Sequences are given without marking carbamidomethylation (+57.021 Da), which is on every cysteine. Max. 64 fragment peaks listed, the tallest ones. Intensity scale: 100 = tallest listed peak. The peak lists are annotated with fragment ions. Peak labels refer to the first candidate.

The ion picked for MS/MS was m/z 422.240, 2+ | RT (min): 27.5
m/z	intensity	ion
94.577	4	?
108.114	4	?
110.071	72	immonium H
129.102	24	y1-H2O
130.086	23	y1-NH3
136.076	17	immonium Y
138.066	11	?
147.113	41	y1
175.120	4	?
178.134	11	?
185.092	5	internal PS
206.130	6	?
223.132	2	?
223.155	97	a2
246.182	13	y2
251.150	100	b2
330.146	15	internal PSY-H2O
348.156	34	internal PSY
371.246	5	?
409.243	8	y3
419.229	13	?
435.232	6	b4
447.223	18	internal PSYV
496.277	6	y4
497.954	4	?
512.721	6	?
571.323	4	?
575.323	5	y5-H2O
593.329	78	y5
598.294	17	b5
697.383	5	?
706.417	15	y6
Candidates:
- HLPSYVK [firm, 99%]
Formula: C40H62N10O10
Backbone bonds with an ion: 6 of 6
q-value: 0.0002
Order taken from the database: none

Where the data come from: The study's record names Ramazzottius varieornatus and Hypsibius exemplaris. Recorded for this sample: material: storage cells; treatment: starved 48 h. Proteolysis: trypsin. For these measurements the instrument was Orbitrap Exploris 480 and fragmentation was done by HCD.